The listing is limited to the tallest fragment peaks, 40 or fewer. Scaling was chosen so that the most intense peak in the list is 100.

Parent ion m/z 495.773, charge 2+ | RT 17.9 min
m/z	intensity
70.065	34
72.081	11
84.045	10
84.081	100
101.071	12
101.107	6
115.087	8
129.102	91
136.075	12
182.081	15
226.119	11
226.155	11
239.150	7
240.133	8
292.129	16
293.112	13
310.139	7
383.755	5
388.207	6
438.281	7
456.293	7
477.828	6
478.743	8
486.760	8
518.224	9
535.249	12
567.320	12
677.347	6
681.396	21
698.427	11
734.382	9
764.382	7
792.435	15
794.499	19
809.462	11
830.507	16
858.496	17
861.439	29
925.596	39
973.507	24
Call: KQKAPQQY, very high
Modified residues: none
Calculated monoisotopic mass: 989.5294 Da
Matched intensity: 47%
Bond coverage: 4 of 7
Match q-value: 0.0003
Source protein: Protection of telomeres protein 1 (POT1, Q9NUX5)
Protein positions: 353-360
Protein's organism: Homo sapiens
Fragment assignments: 182.08 y1; 310.14 y2; 535.25 y4; 734.38 y6; 456.29 b4; 809.46 b7; 292.13 y2-H2O; 293.11 y2-NH3; 518.22 y4-NH3; 239.15 b2-H2O; 240.13 b2-NH3; 438.28 b4-H2O; 792.44 b7-NH3; 101.11 a1; 486.76 precursor-H2O++; 70.07 imm(P); 84.05 imm(Q-NH3); 84.08 imm(K-NH3); 101.07 imm(Q); 136.08 imm(Y)

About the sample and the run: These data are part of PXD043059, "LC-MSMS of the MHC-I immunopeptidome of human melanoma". The sample was prepared from Homo sapiens. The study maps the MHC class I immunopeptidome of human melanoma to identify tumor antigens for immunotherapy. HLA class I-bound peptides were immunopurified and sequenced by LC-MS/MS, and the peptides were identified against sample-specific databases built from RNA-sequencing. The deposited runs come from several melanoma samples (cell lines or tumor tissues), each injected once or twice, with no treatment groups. Sample conditions: extract: MHC class I immunoprecipitated peptides. Protease: none. Spectrometer: orbitrap.